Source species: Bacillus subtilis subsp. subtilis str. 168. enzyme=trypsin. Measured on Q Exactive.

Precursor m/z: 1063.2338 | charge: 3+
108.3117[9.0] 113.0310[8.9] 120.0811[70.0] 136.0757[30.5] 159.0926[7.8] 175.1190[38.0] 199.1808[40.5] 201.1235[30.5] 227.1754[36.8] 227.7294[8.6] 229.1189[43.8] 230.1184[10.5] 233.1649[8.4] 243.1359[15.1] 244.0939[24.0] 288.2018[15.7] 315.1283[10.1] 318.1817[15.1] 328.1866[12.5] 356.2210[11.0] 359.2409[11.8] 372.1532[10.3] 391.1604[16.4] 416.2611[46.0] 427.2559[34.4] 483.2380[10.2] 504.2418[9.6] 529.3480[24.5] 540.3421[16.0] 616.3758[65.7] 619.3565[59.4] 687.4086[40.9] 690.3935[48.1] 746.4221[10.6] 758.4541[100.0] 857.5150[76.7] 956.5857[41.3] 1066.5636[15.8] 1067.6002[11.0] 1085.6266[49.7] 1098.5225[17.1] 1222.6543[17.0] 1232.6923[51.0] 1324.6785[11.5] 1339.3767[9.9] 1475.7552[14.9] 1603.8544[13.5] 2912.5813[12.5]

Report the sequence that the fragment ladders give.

Precursor (3+) at m/z 1063.2338: neutral mass 3186.680 Da.

Beginning at water plus a proton (19.018), read the y ions from the C-terminus:
y1 175.1190: +156.1012 = R
y2 288.2018: +113.0828 = L/I
y3 359.2409: +71.0391 = A
y4 416.2611: +57.0202 = G
y5 529.3480: +113.0869 = L/I
y6 616.3758: +87.0278 = S
y7 687.4086: +71.0328 = A
y8 758.4541: +71.0455 = A
y9 857.5150: +99.0609 = V
y10 956.5857: +99.0707 = V
y11 1085.6266: +129.0409 = E
y12 1232.6923: +147.0657 = F
y? 1603.8544: +371.1621 = a gap, left open
Subtract the last y ion from the whole peptide (MH+): 1583.83 = a gap, left open

b ions in order from the N-terminus, measured from a proton (1.007):
b2 227.1754: +226.1681 = a gap consistent with L/I + L/I
b3 356.2210: +129.0456 = E
b4 427.2559: +71.0349 = A
b5 540.3421: +113.0862 = L/I
b? 1098.5225: +558.1804 = a gap, left open
b? 1324.6785: +226.1560 = a gap consistent with L/I + L/I

The complement of y 1603.8544 lies 260.16 from b 1324.6785: maybe F + L/I; order not shown

Reading, N- to C-terminus: [gap 226.1681]EAL[gap 558.1804][gap 226.1560][gap 260.16][gap 371.1621]FEVVAASLGALR (unresolved stretches are given as masses). Any L could be I.

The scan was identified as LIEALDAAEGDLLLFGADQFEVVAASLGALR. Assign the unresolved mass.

226.1681 Da is LI, whose residues add up to 226.168.
558.1804 Da is DAAEGD, whose residues add up to 558.192.
226.1560 Da is LL, whose residues add up to 226.168.
260.16 Da is LF, whose residues add up to 260.152.
371.1621 Da is GADQ, whose residues add up to 371.144.
Peptide mass: 3186.681 Da (calculated).

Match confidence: secure, 99%
Peak annotations:
758.4541	y8
857.5150	y9
120.0811	immonium F
616.3758	y6
1232.6923	y12
1085.6266	y11
416.2611	y4
229.1189	int. LD
956.5857	y10
687.4086	y7
199.1808	a2
175.1190	y1
227.1754	b2
427.2559	b4
201.1235	int. SL
529.3480	y5
244.0939	int. DQ
1098.5225	b11
1222.6543	y24-18^2+
391.1604	int. DQF
540.3421	b5
288.2018	y2
318.1817	int. LFG
243.1359	int. IE
1603.8544	y16
328.1866	int. EVV
359.2409	y3
1324.6785	b13
356.2210	b3
1067.6002	y11-18
372.1532	int. GADQ
315.1283	int. ADQ
504.2418	int. QFEV